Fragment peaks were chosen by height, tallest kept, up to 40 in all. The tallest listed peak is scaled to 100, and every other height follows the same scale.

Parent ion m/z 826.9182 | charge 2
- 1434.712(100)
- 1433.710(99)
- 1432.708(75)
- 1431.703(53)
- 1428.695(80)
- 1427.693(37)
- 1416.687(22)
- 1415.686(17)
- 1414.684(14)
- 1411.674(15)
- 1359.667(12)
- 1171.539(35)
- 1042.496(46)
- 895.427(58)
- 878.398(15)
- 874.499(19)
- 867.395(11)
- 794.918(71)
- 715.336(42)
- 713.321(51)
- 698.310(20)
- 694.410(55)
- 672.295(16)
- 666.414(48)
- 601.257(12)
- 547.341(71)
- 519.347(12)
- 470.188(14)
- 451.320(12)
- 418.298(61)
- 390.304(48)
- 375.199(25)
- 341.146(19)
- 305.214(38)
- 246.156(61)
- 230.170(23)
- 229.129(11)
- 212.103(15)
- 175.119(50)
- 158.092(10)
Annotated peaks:
547.341,b2
794.918,p-CH4SO(2+)
418.298,b1
246.156,y2
895.427,y8-CH4SO
694.410,b3
175.119,y1
666.414,a3
390.304,a1
1042.496,y9-CH4SO
715.336,y6
305.214,tag ion
1171.539,y10-CH4SO
375.199,y3
698.310,y6-NH3
874.499,b5-CH4SO
341.146,int(PNE)
470.188,int(PNEE)
519.347,a2
601.257,y5-NH3
229.129,y2-NH3
158.092,y1-NH3
Best match: [+304.2071]-IEFPM[+15.9949]PNEEAR (confident, 99%)
PTMs: a TMTpro tag on the N-terminus and oxidation on M5 | Elemental formula: C66[13C]7H114N16[15N]2O23S | Theoretical neutral mass: 1651.8200 Da | Matched intensity: 55% | Species: Homo sapiens | Precursor neutral mass: 1651.822 Da

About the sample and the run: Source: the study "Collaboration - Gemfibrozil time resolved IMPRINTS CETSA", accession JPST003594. The sample was sourced from Homo sapiens. The sample was digested using trypsin. Recorded with HCD fragmentation (instrument: Q Exactive).